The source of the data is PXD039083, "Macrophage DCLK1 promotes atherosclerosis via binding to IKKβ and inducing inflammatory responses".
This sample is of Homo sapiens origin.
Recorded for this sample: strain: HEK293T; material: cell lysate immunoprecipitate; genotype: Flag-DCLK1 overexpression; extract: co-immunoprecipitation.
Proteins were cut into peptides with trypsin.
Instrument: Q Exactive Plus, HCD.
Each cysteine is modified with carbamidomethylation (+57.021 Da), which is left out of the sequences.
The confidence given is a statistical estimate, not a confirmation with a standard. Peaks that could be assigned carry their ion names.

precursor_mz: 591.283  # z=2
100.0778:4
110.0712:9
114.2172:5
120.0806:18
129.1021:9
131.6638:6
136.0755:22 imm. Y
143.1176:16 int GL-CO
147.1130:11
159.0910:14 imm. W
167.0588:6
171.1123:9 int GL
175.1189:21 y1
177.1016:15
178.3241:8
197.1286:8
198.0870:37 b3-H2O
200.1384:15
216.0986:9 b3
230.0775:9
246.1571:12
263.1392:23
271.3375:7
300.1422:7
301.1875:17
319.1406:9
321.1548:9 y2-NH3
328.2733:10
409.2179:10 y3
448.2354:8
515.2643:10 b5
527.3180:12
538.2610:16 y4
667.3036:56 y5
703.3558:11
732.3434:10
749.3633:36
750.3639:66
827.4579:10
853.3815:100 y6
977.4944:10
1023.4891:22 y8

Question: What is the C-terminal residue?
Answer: It is arginine (R).

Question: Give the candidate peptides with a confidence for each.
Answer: ASGLWEEAYR
Certainty: almost certain, 99%

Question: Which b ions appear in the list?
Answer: b3 and b5.

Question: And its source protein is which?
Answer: Intraflagellar transport protein 172 homolog (IFT172, Q9UG01), residues 1067 to 1076.

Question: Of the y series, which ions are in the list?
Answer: y1, y3, y4, y5, y6 and y8.

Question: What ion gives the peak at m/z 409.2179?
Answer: The signal at m/z 409.2179 is annotated y3: the last 3 residues (AYR), charge 1+.